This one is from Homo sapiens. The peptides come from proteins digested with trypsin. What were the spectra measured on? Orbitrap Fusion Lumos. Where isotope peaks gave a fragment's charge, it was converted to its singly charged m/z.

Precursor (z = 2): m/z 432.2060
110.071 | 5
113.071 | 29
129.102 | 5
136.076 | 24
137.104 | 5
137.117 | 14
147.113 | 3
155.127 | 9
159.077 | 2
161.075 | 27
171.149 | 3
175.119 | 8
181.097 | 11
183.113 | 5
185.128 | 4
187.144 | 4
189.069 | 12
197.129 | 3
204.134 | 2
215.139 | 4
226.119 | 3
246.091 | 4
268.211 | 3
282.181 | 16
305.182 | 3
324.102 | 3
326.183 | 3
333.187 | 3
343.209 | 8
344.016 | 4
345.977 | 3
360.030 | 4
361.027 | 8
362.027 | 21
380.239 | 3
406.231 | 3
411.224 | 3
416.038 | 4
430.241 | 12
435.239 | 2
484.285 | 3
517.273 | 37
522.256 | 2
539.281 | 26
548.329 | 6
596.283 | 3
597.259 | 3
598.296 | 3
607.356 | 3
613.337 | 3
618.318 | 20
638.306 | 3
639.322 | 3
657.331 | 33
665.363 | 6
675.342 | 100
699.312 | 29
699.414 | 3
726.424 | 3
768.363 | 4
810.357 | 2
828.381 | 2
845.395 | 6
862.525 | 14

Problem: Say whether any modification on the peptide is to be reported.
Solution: No modification to report.

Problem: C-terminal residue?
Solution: R, that is, arginine.

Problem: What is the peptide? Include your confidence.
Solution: {"GMGTSSPAR": "confident"}

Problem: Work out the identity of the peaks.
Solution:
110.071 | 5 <unassigned>
113.071 | 29 <unassigned>
129.102 | 5 <unassigned>
136.076 | 24 <unassigned>
137.104 | 5 <unassigned>
137.117 | 14 <unassigned>
147.113 | 3 <unassigned>
155.127 | 9 <unassigned>
159.077 | 2 <internal GT>
161.075 | 27 <a(2)>
171.149 | 3 <unassigned>
175.119 | 8 <y(1)>
181.097 | 11 <unassigned>
183.113 | 5 <unassigned>
185.128 | 4 <unassigned>
187.144 | 4 <unassigned>
189.069 | 12 <b(2)>
197.129 | 3 <unassigned>
204.134 | 2 <unassigned>
215.139 | 4 <unassigned>
226.119 | 3 <unassigned>
246.091 | 4 <b(3)>
268.211 | 3 <unassigned>
282.181 | 16 <unassigned>
305.182 | 3 <unassigned>
324.102 | 3 <unassigned>
326.183 | 3 <y(3)-NH3>
333.187 | 3 <unassigned>
343.209 | 8 <y(3)>
344.016 | 4 <unassigned>
345.977 | 3 <unassigned>
360.030 | 4 <unassigned>
361.027 | 8 <unassigned>
362.027 | 21 <unassigned>
380.239 | 3 <unassigned>
406.231 | 3 <unassigned>
411.224 | 3 <unassigned>
416.038 | 4 <unassigned>
430.241 | 12 <y(4)>
435.239 | 2 <unassigned>
484.285 | 3 <unassigned>
517.273 | 37 <y(5)>
522.256 | 2 <unassigned>
539.281 | 26 <unassigned>
548.329 | 6 <unassigned>
596.283 | 3 <unassigned>
597.259 | 3 <unassigned>
598.296 | 3 <unassigned>
607.356 | 3 <unassigned>
613.337 | 3 <unassigned>
618.318 | 20 <y(6)>
638.306 | 3 <unassigned>
639.322 | 3 <unassigned>
657.331 | 33 <y(7)-H2O>
665.363 | 6 <unassigned>
675.342 | 100 <y(7)>
699.312 | 29 <unassigned>
699.414 | 3 <unassigned>
726.424 | 3 <unassigned>
768.363 | 4 <unassigned>
810.357 | 2 <unassigned>
828.381 | 2 <unassigned>
845.395 | 6 <unassigned>
862.525 | 14 <unassigned>